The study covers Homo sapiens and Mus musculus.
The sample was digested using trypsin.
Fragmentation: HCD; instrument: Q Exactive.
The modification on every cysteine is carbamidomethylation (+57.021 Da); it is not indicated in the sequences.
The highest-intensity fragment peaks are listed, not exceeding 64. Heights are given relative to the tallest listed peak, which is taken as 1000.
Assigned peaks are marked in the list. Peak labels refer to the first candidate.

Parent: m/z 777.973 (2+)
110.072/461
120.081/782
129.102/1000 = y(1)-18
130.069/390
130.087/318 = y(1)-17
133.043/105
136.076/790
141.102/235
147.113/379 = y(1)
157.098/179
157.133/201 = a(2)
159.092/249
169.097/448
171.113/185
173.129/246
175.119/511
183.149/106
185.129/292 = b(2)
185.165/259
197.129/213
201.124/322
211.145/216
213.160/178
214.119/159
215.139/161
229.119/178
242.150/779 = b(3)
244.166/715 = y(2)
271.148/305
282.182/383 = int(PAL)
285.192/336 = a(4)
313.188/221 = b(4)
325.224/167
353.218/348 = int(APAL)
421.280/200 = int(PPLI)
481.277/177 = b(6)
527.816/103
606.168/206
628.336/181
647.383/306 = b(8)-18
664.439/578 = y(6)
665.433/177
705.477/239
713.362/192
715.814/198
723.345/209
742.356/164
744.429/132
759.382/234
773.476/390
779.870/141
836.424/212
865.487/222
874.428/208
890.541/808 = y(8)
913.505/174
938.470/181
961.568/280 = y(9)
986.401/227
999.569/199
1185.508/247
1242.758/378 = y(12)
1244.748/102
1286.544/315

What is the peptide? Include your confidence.
LAGAPALAPEPPLIPK
Estimated confidence: 90%
Lower-ranked matches: none in contention

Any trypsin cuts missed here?
Count: 0.

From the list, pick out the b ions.
b2, b3, b4 and b6.